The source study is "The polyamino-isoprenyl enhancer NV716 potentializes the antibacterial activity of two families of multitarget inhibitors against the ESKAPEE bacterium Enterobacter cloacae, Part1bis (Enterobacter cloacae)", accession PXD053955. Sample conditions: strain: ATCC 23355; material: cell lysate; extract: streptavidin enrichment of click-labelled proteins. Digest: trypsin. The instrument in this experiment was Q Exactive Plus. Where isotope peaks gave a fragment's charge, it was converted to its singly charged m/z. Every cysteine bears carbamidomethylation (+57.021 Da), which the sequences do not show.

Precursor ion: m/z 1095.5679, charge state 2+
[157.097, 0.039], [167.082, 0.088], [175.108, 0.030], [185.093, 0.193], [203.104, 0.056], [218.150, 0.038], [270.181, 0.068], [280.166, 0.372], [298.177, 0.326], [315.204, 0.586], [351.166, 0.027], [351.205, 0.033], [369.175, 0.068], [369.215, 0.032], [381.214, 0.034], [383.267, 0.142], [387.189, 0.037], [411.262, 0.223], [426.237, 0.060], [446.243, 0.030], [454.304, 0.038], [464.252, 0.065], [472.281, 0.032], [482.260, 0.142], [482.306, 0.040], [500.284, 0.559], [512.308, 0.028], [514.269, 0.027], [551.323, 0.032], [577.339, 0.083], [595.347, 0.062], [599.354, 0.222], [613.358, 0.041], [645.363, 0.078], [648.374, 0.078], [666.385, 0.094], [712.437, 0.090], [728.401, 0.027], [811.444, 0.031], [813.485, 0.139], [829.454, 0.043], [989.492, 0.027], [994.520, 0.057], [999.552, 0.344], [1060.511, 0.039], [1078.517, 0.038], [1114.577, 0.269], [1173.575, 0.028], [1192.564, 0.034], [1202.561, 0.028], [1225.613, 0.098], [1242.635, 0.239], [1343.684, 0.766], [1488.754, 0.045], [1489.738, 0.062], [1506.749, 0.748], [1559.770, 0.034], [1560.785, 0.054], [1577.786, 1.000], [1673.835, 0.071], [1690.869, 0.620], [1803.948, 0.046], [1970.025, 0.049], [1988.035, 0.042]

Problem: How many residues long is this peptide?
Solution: 21 amino acid residues.

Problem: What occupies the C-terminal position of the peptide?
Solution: K, that is, lysine.

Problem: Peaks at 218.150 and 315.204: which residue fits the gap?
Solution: Spacing 97.054 -> proline (P), residue mass 97.053.

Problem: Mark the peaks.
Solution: 218.150 = y_2 +AK | 315.204 = y_3 +P | 500.284 = y_5 +GQ | 599.354 = y_6 +V | 712.437 = y_7 +L | 813.485 = y_8 +T | 999.552 = y_10 +GE | 1114.577 = y_11 +D | 1242.635 = y_12 +Q | 1343.684 = y_13 +T | 1506.749 = y_14 +Y | 1577.786 = y_15 +A | 1803.948 = y_17 +II | 1988.035 = y_19 +PS | 994.520 = y_19^2 | 203.104 = b_2 +TT | 387.189 = b_4 +PS | 613.358 = b_6 +II | 1690.869 = b_16 | 298.177 = y_3-NH3 | 426.237 = y_4-NH3 | 1225.613 = y_12-NH3 | 1559.770 = y_15-H2O | 1970.025 = y_19-H2O | 185.093 = b_2-H2O | 369.175 = b_4-H2O | 482.260 = b_5-H2O | 595.347 = b_6-H2O | 666.385 = b_7-H2O | 829.454 = b_8-H2O | 1173.575 = b_11-H2O | 1673.835 = b_16-NH3 | 175.108 = a_2 | 157.097 = int(VG) | 270.181 = int(LVG) | 411.262 = int(PSII) | 645.363 = int(PSIIAY) | 1560.785 = y_15-H2O+i

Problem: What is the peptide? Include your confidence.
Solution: TTPSIIAYTQDGETLVGQPAK, probability 99%

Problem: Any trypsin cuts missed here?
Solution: No missed cleavages.

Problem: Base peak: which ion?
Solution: m/z 1577.786: y_15, the last 15 residues (AYTQDGETLVGQPAK), charge 1+.

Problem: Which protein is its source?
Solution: Chaperone protein DnaK (dnaK, A0A156Q0I9), residues 35 to 55; the same sequence is also encoded elsewhere (other genes: 1).